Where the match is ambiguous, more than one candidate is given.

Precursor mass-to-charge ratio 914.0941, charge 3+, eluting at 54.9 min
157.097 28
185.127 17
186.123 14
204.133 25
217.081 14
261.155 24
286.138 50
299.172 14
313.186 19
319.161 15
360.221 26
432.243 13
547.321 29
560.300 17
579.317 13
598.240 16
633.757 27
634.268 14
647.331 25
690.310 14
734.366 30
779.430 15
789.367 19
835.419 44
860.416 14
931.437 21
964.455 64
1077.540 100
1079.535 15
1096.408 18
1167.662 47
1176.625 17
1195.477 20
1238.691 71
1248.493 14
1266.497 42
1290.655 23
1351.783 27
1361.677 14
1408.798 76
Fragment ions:
m/z 204.13: y_2 +GK
m/z 261.16: y_3 +G
m/z 360.22: y_4 +V
m/z 560.30: y_6 +AE
m/z 647.33: y_7 +S
m/z 734.37: y_8 +S
m/z 835.42: y_9 +T
m/z 964.46: y_10 +E
m/z 1077.54: y_11 +L
m/z 1176.63: y_12 +V
m/z 1290.66: y_13 +N
m/z 1361.68: y_14 +A
m/z 217.08: b_2 +TD
m/z 1096.41: b_11
m/z 1195.48: b_12 +V
m/z 1266.50: b_13 +A
m/z 186.12: y_2-H2O
m/z 1248.49: b_13-H2O
m/z 157.10: internal VG
m/z 185.13: internal AI
m/z 286.14: internal DAV
m/z 299.17: internal IAN
Peptide matches:
  TDSEGGFESDAVAIANVLETSSAEVGGK - 99%
Modifications: none
Mass error: -4.3 ppm
Bond coverage: 16 of 27
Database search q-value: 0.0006
Observed mass: 2739.260 Da
Residues the ladder does not order: T1-D2, S3-A11, A23-E24, G27-K28

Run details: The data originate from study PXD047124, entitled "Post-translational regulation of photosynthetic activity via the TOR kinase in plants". The sample is from Nicotiana benthamiana. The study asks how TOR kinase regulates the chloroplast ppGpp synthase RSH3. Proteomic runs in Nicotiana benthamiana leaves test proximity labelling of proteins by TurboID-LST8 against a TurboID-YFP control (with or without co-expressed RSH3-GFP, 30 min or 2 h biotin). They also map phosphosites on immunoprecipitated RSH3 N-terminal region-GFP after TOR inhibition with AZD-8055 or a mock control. Experimental condition: material: leaf; treatment: biotin labelling; time: 2 h; extract: streptavidin enrichment of biotinylated proteins. Digestion enzyme: trypsin. Instrument used: Q Exactive. Fragmentation used: HCD.